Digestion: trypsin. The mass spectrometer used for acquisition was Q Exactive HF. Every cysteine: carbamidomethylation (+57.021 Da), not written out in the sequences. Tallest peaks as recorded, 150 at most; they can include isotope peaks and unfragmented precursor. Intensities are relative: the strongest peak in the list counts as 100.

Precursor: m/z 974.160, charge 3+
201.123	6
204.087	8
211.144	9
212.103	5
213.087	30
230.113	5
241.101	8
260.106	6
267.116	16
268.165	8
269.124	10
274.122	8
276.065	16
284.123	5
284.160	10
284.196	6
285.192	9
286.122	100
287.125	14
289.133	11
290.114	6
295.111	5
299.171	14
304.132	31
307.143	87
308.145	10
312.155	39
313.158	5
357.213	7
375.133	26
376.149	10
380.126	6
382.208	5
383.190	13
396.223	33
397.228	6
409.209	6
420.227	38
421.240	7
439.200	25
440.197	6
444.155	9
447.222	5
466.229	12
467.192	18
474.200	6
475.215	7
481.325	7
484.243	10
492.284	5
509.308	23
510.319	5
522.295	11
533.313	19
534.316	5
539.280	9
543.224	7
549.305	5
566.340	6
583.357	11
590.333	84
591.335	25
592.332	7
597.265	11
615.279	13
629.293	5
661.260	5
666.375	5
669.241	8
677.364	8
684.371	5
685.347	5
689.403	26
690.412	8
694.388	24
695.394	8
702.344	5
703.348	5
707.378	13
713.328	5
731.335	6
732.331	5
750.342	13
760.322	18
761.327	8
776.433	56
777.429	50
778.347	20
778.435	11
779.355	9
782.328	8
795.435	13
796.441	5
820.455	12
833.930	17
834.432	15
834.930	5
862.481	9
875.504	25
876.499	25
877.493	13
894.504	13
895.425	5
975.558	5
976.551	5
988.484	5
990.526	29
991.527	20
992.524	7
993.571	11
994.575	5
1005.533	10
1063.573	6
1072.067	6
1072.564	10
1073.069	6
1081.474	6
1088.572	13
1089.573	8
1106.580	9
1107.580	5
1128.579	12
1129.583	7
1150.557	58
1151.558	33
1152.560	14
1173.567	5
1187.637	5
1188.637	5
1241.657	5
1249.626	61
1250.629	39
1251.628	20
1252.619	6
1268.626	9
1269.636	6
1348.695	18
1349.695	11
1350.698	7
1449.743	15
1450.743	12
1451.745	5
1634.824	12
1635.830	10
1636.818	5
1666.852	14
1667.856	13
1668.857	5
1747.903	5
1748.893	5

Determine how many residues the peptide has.
Its length is 27 residues.

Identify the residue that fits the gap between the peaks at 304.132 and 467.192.
The two peaks differ by 163.060; this matches tyrosine (Y), residue mass 163.063.

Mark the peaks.
int(TV) 201.123
int(PI) 211.144
int(QT-H2O) 212.103
int(PD) 213.087
int(QT) 230.113
int(VC) 260.106
int(MY-CO) 267.116
int(PIG) 268.165
int(IC) 274.122
int(CD) 276.065
int(GLI) 284.196
b3-H2O 286.122
b3-H2O isotope 287.125
y2-H2O 289.133
y2-NH3 290.114
int(MY) 295.111
int(IGQ) 299.171
b3 304.132
y2 307.143
y2 isotope 308.145
int(PDV) 312.155
int(PDV) isotope 313.158
int(SVGL) 357.213
int(VCD) 375.133
int(YPD) 376.149
int(PIGQ) 396.223
int(PIGQ) isotope 397.228
int(PDVP) 409.209
y3 420.227
a4 439.200
b4 467.192
int(VVCD) 474.200
int(YPDV) 475.215
int(PIGQL) 509.308
int(PDVPI) 522.295
y4 533.313
y4 isotope 534.316
y5 590.333
y5 isotope 591.335
b6-H2O 661.260
y6 689.403
y6 isotope 690.412
y7 776.433
b7 778.347
b7 isotope 779.355
y8 875.504
b9 988.484
y9 990.526
y9 isotope 991.527
y9 2nd isotope 992.524
y20++ 1072.067
y20++ isotope 1072.564
y20++ 2nd isotope 1073.069
y10 1150.557
y10 isotope 1151.558
y10 2nd isotope 1152.560
b11 1173.567
y11 1249.626
y11 isotope 1250.629
y11 2nd isotope 1251.628
b12-H2O 1268.626
b12-H2O isotope 1269.636
y12 1348.695
y12 isotope 1349.695
y12 2nd isotope 1350.698
y13 1449.743
y13 isotope 1450.743
y13 2nd isotope 1451.745
y15 1634.824
y15 isotope 1635.830
y16 1747.903
y16 isotope 1748.893

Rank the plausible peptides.
* ATMYPDVPIGQLGQTVVCDVSVGLICK (0.99)

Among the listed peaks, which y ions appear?
y2, y3, y4, y5, y6, y7, y8, y9, y10, y11, y12, y13, y15, y16 and y20.